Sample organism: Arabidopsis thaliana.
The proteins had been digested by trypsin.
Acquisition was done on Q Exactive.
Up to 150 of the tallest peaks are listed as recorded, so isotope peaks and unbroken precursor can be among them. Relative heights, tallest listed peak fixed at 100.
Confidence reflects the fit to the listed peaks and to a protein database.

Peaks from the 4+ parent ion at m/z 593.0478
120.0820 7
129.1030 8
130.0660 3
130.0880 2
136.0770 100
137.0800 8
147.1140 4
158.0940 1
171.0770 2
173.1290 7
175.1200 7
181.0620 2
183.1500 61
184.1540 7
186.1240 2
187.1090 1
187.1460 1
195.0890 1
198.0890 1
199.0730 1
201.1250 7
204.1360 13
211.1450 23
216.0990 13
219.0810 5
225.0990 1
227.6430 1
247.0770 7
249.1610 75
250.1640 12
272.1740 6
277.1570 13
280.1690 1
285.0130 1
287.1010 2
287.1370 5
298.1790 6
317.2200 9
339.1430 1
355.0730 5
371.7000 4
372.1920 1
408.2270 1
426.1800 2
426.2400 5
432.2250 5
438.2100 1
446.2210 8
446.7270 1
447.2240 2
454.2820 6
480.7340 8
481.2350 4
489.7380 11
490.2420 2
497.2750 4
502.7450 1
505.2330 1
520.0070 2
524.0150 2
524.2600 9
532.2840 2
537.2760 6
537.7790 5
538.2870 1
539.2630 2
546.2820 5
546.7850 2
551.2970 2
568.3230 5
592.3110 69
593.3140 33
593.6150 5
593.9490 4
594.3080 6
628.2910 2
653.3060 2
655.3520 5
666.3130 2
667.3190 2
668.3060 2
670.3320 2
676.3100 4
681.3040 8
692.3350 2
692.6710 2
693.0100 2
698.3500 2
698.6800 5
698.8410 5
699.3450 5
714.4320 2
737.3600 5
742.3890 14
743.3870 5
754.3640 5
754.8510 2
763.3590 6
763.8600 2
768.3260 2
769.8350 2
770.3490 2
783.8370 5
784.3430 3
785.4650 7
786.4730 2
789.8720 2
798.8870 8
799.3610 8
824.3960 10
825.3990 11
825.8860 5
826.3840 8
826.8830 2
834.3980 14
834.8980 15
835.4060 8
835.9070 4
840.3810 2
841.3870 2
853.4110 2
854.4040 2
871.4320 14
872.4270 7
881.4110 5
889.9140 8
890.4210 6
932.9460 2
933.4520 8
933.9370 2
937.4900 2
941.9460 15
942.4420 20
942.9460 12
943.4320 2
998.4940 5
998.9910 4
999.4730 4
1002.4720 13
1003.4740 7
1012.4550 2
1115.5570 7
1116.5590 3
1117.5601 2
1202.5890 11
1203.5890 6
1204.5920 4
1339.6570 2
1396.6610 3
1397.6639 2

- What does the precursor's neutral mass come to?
  It is 2368.162 Da, since (m/z − 1.00728) × 4 gives that value.

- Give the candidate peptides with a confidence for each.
  YLPLSQAAEGHSLMESSNHIGK
How sure: near certain, 99%

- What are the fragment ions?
  y1 at 147.1140, y2 at 204.1360, y3 at 317.2200, y4 at 454.2820, y4++ at 227.6430, y5 at 568.3230, y6 at 655.3520, y7 at 742.3890, y7++ at 371.7000, y8 at 871.4320, y9 at 1002.4720, y10 at 1115.5570, y11 at 1202.5890, y12 at 1339.6570, y12++ at 670.3320, y13 at 1396.6610, y13++ at 698.8410, y14++ at 763.3590, y15++ at 798.8870, y16++ at 834.3980, y18++ at 941.9460, y18+++ at 628.2910, y19++ at 998.4940, y20+++ at 698.3500, y20++++ at 524.0150, b2 at 277.1570, y1-H2O at 129.1030, y1-NH3 at 130.0880, y2-H2O at 186.1240, y2-NH3 at 187.1090, y5-NH3 at 551.2970, y8-H2O at 853.4110, y8-NH3 at 854.4040, y14-H2O++ at 754.3640, y14-NH3++ at 754.8510, y15-H2O++ at 789.8720, y16-H2O++ at 825.3990, y16-NH3++ at 825.8860, y17-NH3++ at 889.9140, y18-H2O++ at 932.9460, a2 at 249.1610, LS-CO internal at 173.1290, LP-CO internal at 183.1500, GH internal at 195.0890, SQ-H2O internal at 198.0890, LS internal at 201.1250, LP internal at 211.1450, SQ internal at 216.0990, HS internal at 225.0990, PLS-H2O internal at 280.1690, SQA internal at 287.1370, PLS internal at 298.1790, SNH internal at 339.1430, PLSQ internal at 426.2400, PLSQA internal at 497.2750, Imm-Y at 136.0770, Imm-Y isotope at 137.0800, LP-CO internal isotope at 184.1540, a2 isotope at 250.1640, y20+++ isotope at 698.6800, y13++ isotope at 699.3450, y7 isotope at 743.3870, y14++ isotope at 763.8600, y16-NH3++ isotope at 826.3840, y16-NH3++ 2nd isotope at 826.8830, y16++ isotope at 834.8980, y16++ 2nd isotope at 835.4060, y16++ 3rd isotope at 835.9070, y17-NH3++ isotope at 890.4210, y18++ isotope at 942.4420, y18++ 2nd isotope at 942.9460, y19++ isotope at 998.9910, y9 isotope at 1003.4740, y10 isotope at 1116.5590, y10 2nd isotope at 1117.5601, y11 isotope at 1203.5890, y11 2nd isotope at 1204.5920, y13 isotope at 1397.6639